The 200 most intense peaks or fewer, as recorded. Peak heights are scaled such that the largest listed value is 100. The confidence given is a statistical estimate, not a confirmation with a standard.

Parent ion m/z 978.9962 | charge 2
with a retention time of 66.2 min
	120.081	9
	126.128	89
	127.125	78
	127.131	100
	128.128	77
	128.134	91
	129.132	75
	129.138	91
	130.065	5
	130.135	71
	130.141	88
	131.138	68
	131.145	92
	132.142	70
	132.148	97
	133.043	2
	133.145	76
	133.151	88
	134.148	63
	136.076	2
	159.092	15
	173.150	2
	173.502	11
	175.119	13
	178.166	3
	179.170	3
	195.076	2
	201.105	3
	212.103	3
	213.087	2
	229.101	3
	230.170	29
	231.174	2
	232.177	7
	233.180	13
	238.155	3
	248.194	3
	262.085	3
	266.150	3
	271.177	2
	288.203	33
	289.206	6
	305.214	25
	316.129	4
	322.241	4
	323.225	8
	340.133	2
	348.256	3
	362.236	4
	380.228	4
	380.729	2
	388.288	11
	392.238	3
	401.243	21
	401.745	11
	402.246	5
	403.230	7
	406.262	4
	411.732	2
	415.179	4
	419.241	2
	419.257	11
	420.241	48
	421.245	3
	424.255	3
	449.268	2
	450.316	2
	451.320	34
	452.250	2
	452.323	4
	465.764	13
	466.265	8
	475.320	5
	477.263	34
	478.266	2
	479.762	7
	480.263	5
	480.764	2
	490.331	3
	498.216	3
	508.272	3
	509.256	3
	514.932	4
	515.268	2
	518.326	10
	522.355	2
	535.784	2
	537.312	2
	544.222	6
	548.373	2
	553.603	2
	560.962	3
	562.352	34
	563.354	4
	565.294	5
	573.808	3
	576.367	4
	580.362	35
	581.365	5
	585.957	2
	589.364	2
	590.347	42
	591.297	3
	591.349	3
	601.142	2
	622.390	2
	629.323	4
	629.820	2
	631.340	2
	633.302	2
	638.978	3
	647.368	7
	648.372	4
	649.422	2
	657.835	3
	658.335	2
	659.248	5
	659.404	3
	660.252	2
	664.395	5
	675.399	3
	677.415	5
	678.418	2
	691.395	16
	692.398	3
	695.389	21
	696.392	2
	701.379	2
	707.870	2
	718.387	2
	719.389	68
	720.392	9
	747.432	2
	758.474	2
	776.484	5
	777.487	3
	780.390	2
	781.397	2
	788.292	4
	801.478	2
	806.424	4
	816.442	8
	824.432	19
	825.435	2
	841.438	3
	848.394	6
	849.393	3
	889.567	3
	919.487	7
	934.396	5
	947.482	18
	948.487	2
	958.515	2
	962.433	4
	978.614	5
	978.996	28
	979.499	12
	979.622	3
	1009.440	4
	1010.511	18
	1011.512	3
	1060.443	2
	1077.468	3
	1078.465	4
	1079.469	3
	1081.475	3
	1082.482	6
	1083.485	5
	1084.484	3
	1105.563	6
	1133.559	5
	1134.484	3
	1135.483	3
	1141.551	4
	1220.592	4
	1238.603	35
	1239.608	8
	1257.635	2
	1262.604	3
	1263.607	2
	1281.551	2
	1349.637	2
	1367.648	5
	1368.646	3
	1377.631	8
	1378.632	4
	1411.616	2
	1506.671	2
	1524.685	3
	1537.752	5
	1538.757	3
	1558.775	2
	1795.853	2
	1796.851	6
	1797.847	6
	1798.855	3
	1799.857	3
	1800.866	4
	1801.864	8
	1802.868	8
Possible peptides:
#1 [TMTpro]-DGIEPMWEDEK[TMTpro] | confident, 99%
Modified residues: a TMTpro tag on the N-terminus and a TMTpro tag on K11
Mass error: -0.9 ppm
Share of listed intensity explained: 78%
Cleavages seen: 10 of 10
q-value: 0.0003
Precursor neutral mass: 1955.978 Da
Fragment ions:
- reporter, 126.128
- reporter, 127.125
- reporter, 127.131
- reporter, 128.128
- reporter, 128.134
- reporter, 129.132
- reporter, 129.138
- reporter, 130.135
- reporter, 130.141
- reporter, 131.138
- reporter, 131.145
- reporter, 132.142
- reporter, 132.148
- reporter, 133.145
- reporter, 133.151
- reporter, 134.148
- W immonium, 159.092
- int PM-CO, 201.105
- int PM, 229.101
- whole tag, 305.214
- int WE, 316.129
- int PMW, 415.179
- b1, 420.241
- b1 isotope, 421.245
- a2, 449.268
- y1, 451.320
- y1 isotope, 452.323
- b2, 477.263
- b2 isotope, 478.266
- int EPMW, 544.222
- a3, 562.352
- a3 isotope, 563.354
- y2, 580.362
- y2 isotope, 581.365
- b3, 590.347
- b3 isotope, 591.349
- int PMWED, 659.248
- int PMWED isotope, 660.252
- a4, 691.395
- a4 isotope, 692.398
- y3, 695.389
- y3 isotope, 696.392
- b4-H2O, 701.379
- b4, 719.389
- b4 isotope, 720.392
- int PMWEDE, 788.292
- y4-H2O, 806.424
- b5, 816.442
- y4, 824.432
- y4 isotope, 825.435
- a6, 919.487
- b6, 947.482
- b6 isotope, 948.487
- prec++, 978.996
- prec++ isotope, 979.499
- y5, 1010.511
- y5 isotope, 1011.512
- a7, 1105.563
- b7, 1133.559
- y6, 1141.551
- y7-H2O, 1220.592
- y7, 1238.603
- y7 isotope, 1239.608
- b8, 1262.604
- b8 isotope, 1263.607
- y8-H2O, 1349.637
- y8, 1367.648
- y8 isotope, 1368.646
- b9, 1377.631
- b9 isotope, 1378.632
- b10, 1506.671
- y10, 1537.752
- y10 isotope, 1538.757

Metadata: The sample was taken from Rattus norvegicus. Experimental condition: material: whole brain. Cleaved with trypsin. The fragmentation method was HCD, and the measurements were made on Orbitrap Fusion.